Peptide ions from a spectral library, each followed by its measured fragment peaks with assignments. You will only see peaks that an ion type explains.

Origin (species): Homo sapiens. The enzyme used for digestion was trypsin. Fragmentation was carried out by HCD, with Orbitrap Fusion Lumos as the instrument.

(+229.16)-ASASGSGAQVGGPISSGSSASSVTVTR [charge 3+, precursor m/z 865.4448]
(155.082,8) (internal GP)
(175.119,13) (y1)
(183.149,64) (internal PI-28)
(211.143,10) (internal PI)
(212.103,9) (internal GGP)
(230.169,13) (tag ion)
(276.167,13) (y2)
(298.177,14) (internal PIS)
(301.208,10) (b1)
(375.235,9) (y3)
(388.239,6) (b2)
(459.275,21) (b3)
(476.284,19) (y4)
(546.310,20) (b4)
(603.333,18) (b5)
(662.377,23) (y6)
(690.364,27) (b6)
(729.372,10) (b7-18)
(747.383,69) (b7)
(749.412,31) (y7)
(790.426,18) (a8)
(818.420,65) (b8)
(820.449,22) (y8)
(907.484,27) (y9)
(918.481,22) (a9)
(946.478,100) (b9)
(994.512,27) (y10)
(1017.554,7) (a10)
(1033.528,8) (y11-18)
(1045.546,42) (b10)
(1051.538,54) (y11)
(1102.567,40) (b11)
(1120.563,8) (y12-18)
(1138.568,58) (y12)
(1159.589,62) (b12)
(1225.600,87) (y13)
(1338.673,7) (y14)
(1435.730,16) (y15)
(1436.743,20) (y15 M+1)
(1492.762,11) (y16)
(1549.778,22) (y17)
(1550.775,25) (y17 M+1)
How sure: very strong

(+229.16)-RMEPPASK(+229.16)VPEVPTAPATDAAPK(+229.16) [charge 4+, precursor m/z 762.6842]
(141.102,8) (internal PA-28)
(169.097,7) (internal PA)
(227.102,3) (internal EP)
(230.170,12) (tag ion)
(237.168,10) (y2^2)
(252.134,5) (internal PTA-18)
(270.144,8) (internal PTA)
(288.119,4) (internal ATD)
(323.681,6) (b3^2)
(376.275,20) (y1)
(385.172,13) (internal PATD)
(456.208,5) (internal PATDA)
(473.328,100) (y2)
(485.623,5) (b9^3)
(544.364,15) (y3)
(560.988,12) (b11^3)
(594.011,13) (b12^3)
(615.401,13) (y4)
(646.355,14) (b3)
(660.047,4) (b14^3)
(678.394,13) (b8^2)
(683.718,4) (b15^3)
(684.057,8) (b15^3 M+1)
(727.930,16) (b9^2)
(728.432,17) (b9^2 M+1)
(730.426,9) (y5)
(831.477,7) (y6)
(832.473,7) (y6 M+1)
(840.978,29) (b11^2)
(841.479,47) (b11^2 M+1)
(890.509,20) (b12^2)
(891.013,32) (b12^2 M+1)
(980.549,4) (b14-18^2)
(981.059,9) (b14-18^2 M+1)
(989.561,8) (b14^2)
(990.061,18) (b14^2 M+1)
(999.568,6) (y8)
(1016.568,4) (b15-17^2)
(1017.073,5) (b15-17^2 M+1)
(1025.079,11) (b15^2)
(1025.580,25) (b15^2 M+1)
How sure: very strong